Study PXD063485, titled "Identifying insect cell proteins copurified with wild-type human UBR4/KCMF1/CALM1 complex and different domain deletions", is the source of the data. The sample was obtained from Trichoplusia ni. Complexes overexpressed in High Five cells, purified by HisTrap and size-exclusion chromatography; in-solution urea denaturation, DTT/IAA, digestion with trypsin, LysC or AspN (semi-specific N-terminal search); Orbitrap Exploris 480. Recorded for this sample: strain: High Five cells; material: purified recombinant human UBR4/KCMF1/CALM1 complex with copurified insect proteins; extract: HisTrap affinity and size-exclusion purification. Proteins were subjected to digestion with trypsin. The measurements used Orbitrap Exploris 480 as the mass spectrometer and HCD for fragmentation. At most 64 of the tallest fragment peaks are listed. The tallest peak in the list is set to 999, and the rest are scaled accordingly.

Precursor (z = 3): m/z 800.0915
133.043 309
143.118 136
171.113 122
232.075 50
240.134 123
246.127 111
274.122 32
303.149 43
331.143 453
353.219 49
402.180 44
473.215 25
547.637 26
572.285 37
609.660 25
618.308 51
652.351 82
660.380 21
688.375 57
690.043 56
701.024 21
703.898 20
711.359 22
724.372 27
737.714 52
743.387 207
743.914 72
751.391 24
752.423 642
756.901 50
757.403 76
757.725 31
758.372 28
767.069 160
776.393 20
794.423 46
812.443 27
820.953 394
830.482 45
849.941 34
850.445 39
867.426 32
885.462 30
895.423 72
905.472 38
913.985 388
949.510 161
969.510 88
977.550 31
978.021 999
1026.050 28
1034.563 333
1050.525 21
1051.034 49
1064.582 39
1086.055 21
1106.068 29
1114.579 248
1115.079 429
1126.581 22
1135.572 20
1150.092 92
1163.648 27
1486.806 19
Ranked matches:
* VAC(cam)IGAWHPSRVSFTVARAGQK - 99%
Modifications: carbamidomethylation on C3
Calculated mass: 2397.2488 Da
Precursor mass error: +1.6 ppm
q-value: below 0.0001
From protein: 60S ribosomal protein L3 (LOC113506956, A0A7E5WYP5)
Protein positions: 251-272
Observed mass: 2397.253 Da
Ions assigned:
133.043 309 immonium C(cam)
143.118 136 a2
171.113 122 b2
232.075 50 AC(cam) internal
240.134 123 unknown
246.127 111 C(cam)I-CO internal
274.122 32 C(cam)I internal
303.149 43 a3
331.143 453 b3
353.219 49 unknown
402.180 44 AC(cam)IG internal
473.215 25 unknown
547.637 26 unknown
572.285 37 b6
609.660 25 unknown
618.308 51 b11 2+
652.351 82 unknown
660.380 21 y12 2+
688.375 57 unknown
690.043 56 y19 3+
701.024 21 unknown
703.898 20 y13 2+
711.359 22 b13 2+
724.372 27 unknown
737.714 52 unknown
743.387 207 y20 3+
743.914 72 y14-NH3 2+
751.391 24 unknown
752.423 642 y14 2+
756.901 50 unknown
757.403 76 unknown
757.725 31 unknown
758.372 28 b7
767.069 160 y21 3+
776.393 20 unknown
794.423 46 unknown
812.443 27 y15-NH3 2+
820.953 394 y15 2+
830.482 45 y8
849.941 34 unknown
850.445 39 unknown
867.426 32 a8
885.462 30 unknown
895.423 72 b8
905.472 38 y16-NH3 2+
913.985 388 y16 2+
949.510 161 y17 2+
969.510 88 y18-NH3 2+
977.550 31 y9
978.021 999 y18 2+
1026.050 28 y19-NH3 2+
1034.563 333 y19 2+
1050.525 21 unknown
1051.034 49 unknown
1064.582 39 y10
1086.055 21 unknown
1106.068 29 y20-NH3 2+
1114.579 248 y20 2+
1115.079 429 y20 2+ 13C
1126.581 22 b21 2+
1135.572 20 unknown
1150.092 92 y21 2+
1163.648 27 y11
1486.806 19 y14-NH3